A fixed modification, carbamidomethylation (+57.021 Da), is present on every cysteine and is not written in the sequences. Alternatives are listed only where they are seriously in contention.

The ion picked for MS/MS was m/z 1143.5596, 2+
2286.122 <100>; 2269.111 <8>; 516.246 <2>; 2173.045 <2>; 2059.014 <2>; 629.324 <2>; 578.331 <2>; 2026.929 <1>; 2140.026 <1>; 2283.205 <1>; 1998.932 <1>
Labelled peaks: {"y5": 578.331, "y17": 2059.014, "y18 +N": 2173.045, "b17": 2026.929, "b18 +I": 2140.026, "a17": 1998.932, "prec": 2286.122}
Match: INESTQN(+0.98)WHQLENIGNFIK
Estimated confidence: very low, 30%
Other contenders: INESTQNWHQLEN(+0.98)IGNFIK (very low, 25%); INESTQ(+0.98)NWHQLENIGNFIK (very low, 10%); INESTQNWHQ(+0.98)LENIGNFIK (very low, 10%)
Too few site-determining ions to place the modification firmly.
Measured neutral mass: 2285.105 Da

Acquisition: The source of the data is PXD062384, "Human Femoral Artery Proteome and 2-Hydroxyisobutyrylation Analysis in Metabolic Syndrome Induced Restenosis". This sample is of Homo sapiens origin. The sample was digested using trypsin. The instrument used was timsTOF Pro. Fragment peaks have been charge-reduced to 1+ wherever their charge could be determined.